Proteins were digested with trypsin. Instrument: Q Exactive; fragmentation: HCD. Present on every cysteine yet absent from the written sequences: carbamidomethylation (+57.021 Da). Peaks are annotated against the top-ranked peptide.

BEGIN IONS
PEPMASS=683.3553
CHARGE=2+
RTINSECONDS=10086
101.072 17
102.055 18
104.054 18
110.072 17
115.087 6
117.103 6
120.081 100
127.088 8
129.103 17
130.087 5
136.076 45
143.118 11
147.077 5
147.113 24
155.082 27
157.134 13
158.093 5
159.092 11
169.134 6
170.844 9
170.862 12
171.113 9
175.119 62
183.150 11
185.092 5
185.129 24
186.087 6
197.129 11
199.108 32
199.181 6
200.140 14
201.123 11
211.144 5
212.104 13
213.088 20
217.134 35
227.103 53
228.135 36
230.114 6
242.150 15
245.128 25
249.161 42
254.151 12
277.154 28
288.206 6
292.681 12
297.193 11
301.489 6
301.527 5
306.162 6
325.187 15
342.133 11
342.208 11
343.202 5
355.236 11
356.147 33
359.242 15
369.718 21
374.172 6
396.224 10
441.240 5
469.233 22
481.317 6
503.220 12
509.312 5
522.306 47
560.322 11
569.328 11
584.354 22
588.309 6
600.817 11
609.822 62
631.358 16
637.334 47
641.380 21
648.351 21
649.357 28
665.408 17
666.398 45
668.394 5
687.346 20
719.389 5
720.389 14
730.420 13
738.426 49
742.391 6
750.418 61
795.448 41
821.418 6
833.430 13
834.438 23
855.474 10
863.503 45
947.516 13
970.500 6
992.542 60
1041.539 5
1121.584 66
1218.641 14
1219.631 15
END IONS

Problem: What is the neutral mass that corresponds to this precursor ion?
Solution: It is 1364.696 Da, since (m/z − 1.00728) × 2 gives that value.

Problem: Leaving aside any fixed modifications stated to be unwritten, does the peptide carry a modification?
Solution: No, none to report.

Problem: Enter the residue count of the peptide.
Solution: 11 residues long.

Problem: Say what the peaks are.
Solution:
175.119 → y1 +R
288.206 → y2 +L
359.242 → y3 +A
522.306 → y4 +Y
637.334 → y5 +D
750.418 → y6 +I
863.503 → y7 +L
992.542 → y8 +E
1121.584 → y9 +E
1218.641 → y10 +P
609.822 → y10++
245.128 → b2 +FP
374.172 → b3 +E
503.220 → b4 +E
158.093 → y1-NH3
600.817 → y10-H2O++
217.134 → a2
356.147 → internal-PEE
469.233 → internal-PEEL
102.055 → imm E
120.081 → imm F
136.076 → imm Y

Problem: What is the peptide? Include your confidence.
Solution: FPEELIDYALR
ID confidence: 0.99
Likely co-fragmented peptide: VQLDIIQCELNAPTQFR/3 at m/z 682.36, with b2 228.135, b5 569.328, y5 648.351, y6 719.389, y7 833.430, b8 970.500